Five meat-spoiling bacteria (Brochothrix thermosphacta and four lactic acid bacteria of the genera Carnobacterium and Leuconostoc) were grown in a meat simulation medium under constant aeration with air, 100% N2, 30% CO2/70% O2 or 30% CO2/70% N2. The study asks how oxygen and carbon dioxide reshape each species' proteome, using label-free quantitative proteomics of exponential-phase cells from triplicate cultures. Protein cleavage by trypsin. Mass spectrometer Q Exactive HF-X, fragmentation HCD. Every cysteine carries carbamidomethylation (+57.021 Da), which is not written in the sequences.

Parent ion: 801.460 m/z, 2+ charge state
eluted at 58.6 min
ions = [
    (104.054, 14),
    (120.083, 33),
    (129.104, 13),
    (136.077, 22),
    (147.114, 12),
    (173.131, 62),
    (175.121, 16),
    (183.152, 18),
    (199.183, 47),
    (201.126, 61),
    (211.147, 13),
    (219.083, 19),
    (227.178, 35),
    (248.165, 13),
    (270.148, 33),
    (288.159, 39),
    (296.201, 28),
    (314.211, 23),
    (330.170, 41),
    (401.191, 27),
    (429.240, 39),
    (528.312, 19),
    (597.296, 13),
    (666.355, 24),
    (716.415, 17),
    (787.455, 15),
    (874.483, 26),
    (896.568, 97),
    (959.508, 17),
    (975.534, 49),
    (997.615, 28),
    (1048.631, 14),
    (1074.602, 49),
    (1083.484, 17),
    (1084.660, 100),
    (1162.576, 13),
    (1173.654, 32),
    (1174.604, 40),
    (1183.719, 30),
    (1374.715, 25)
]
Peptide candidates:
1) SIEVVVTSALQTAAGR | 99%
PTMs: none
Monoisotopic mass: 1600.8784 Da
Matched intensity: 38%
Bond coverage: 9 of 15
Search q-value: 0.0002
Protein match: PIN/TRAM domain-containing protein (RAK27_12740, A0AAW9KBI3)
Position in protein: 339-354
Residues whose order the peaks leave open: S1-I2, L10-G15
Interpreted peaks: 175.121 [y(1)]; 716.415 [y(7)]; 787.455 [y(8)]; 874.483 [y(9)]; 975.534 [y(10)]; 1074.602 [y(11)]; 201.126 [b(2)]; 330.170 [b(3)]; 429.240 [b(4)]; 528.312 [b(5)]; 173.131 [a(2)]; 270.148 [internal-VTS-H2O]; 288.159 [internal-VTS]